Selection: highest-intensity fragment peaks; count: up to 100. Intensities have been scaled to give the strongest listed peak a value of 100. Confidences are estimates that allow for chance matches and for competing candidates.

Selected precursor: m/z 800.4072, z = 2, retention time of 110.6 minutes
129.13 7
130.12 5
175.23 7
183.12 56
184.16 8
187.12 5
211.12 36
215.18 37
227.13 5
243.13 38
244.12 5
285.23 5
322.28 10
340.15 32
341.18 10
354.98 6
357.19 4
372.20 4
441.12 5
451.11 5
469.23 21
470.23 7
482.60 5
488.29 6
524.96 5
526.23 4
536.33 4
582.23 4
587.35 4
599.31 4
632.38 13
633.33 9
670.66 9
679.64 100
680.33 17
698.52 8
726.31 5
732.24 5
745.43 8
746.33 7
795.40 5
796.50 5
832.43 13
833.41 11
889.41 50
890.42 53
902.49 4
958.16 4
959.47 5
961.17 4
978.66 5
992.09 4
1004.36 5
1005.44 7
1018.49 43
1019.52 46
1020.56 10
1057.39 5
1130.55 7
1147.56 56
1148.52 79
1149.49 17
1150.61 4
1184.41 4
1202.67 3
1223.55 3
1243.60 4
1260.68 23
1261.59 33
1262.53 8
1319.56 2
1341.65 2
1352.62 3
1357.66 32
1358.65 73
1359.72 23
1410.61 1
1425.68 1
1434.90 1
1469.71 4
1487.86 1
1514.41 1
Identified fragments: [(175.23, "y1"), (215.18, "a2"), (243.13, "b2"), (322.28, "y2"), (340.15, "b3"), (469.23, "y3"), (470.23, "y3 13C"), (582.23, "b5"), (632.38, "y4"), (679.64, "y11(2+)"), (745.43, "y5"), (832.43, "y6"), (889.41, "y7"), (1018.49, "y8"), (1130.55, "y9-NH3"), (1147.56, "y9"), (1243.60, "y10-NH3"), (1260.68, "y10"), (1357.66, "y11"), (1425.68, "b12"), (1469.71, "y12-NH3")]
Leading candidate: IEPLEEGSIYFFR
Confidence in the match: high
Runners-up: none in contention
Precursor mass error: +1.1 ppm; Matched intensity: 42%; Bond coverage: 11 of 12; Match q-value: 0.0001; Taxon: Danio rerio

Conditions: Organism(s): Danio rerio. Experimental condition: material: extracellular vesicles. Protease used: trypsin. Instrument = LTQ Orbitrap; fragmentation = HCD. The fragment scans are low resolution (about ±0.5 m/z).